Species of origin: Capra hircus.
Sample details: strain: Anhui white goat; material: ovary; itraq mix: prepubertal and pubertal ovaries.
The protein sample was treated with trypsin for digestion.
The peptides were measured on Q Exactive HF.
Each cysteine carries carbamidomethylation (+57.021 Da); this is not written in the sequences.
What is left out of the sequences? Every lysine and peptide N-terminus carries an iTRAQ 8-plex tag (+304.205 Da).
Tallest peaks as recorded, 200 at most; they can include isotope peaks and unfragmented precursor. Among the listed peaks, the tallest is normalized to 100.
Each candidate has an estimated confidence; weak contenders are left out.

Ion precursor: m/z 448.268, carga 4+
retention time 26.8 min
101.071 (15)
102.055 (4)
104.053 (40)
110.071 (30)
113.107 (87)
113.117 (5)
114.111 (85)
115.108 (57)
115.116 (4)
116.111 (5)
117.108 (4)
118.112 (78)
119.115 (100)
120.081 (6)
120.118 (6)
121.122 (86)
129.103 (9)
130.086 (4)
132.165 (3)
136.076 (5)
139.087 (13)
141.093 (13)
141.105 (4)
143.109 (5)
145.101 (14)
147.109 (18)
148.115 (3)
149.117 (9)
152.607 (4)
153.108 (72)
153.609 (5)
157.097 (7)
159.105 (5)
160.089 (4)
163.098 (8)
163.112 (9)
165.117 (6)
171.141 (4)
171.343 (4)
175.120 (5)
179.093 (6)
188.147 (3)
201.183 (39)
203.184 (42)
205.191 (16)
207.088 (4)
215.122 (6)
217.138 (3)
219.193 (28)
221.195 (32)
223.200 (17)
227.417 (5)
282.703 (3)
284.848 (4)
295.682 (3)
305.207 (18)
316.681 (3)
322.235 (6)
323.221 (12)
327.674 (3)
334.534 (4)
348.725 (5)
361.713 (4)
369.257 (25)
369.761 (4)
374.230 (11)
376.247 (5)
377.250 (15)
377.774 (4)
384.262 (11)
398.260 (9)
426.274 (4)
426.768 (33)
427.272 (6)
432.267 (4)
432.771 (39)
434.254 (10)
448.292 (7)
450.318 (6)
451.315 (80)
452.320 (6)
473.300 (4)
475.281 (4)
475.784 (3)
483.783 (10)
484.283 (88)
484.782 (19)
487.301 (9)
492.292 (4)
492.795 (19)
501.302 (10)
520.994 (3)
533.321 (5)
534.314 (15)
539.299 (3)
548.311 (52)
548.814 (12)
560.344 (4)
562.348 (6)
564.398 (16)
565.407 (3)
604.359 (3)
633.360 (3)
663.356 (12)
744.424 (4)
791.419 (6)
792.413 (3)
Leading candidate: KDDQMLK
Match confidence: 98%
PTMs: only the fixed ones; Elemental formula: C57[13C]21H136N19[15N]3O22S; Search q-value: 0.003; Residues the ladder does not order: none
Annotated peaks: 451.32 = y1, 564.40 = y2, 282.70 = y2++, 369.26 = b1++, 426.77 = b2++, 484.28 = b3++, 548.31 = b4++, 475.28 = b3-H2O++, 539.30 = b4-H2O++, 101.07 = immonium Q, 104.05 = immonium M, 305.21 = tag ion, 113.11 = tag reporter, 113.12 = tag reporter, 114.11 = tag reporter, 115.11 = tag reporter, 115.12 = tag reporter, 116.11 = tag reporter, 117.11 = tag reporter, 118.11 = tag reporter, 119.12 = tag reporter, 120.12 = tag reporter, 121.12 = tag reporter, 369.76 = b1++ isotope, 427.27 = b2++ isotope, 452.32 = y1 isotope, 475.78 = b3-H2O++ isotope, 484.78 = b3++ isotope, 548.81 = b4++ isotope, 565.41 = y2 isotope